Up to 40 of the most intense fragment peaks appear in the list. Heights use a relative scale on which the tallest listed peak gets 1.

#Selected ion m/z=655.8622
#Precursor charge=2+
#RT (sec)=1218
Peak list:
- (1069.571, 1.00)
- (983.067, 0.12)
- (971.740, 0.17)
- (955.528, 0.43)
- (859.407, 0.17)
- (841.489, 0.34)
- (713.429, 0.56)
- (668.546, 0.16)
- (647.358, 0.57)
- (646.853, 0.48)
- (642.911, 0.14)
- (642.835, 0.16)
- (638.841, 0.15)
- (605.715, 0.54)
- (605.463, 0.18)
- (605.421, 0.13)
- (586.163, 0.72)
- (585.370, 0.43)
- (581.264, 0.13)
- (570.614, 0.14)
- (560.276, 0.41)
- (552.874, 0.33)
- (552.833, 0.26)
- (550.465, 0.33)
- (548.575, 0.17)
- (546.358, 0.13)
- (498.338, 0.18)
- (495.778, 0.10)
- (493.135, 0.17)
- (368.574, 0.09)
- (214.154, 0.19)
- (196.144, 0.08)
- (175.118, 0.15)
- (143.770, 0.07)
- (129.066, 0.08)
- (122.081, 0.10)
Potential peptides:
* QINNQQSPILR | 0.99
Calculated monoisotopic mass: 1309.7102 Da
Precursor mass error: -0.3 ppm
Explained intensity: 47%
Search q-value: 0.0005
Neutral mass: 1309.710 Da
Interpreted peaks: y9 at 1069.571 | p-H2O++ isotope at 647.358 | y6 at 713.429 | p-H2O++ at 646.853 | y5 at 585.370 | y8 at 955.528 | y7 at 841.489 | a2 at 214.154 | y4 at 498.338 | y1 at 175.118 | b5-NH3 at 581.264

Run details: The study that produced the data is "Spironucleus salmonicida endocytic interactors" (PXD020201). Sample source (organism): Spironucleus salmonicida. Experimental condition: extract: native anti-HA co-immunoprecipitation eluate. The protein sample was treated with trypsin for digestion. Instrument for these spectra: Orbitrap Fusion Lumos.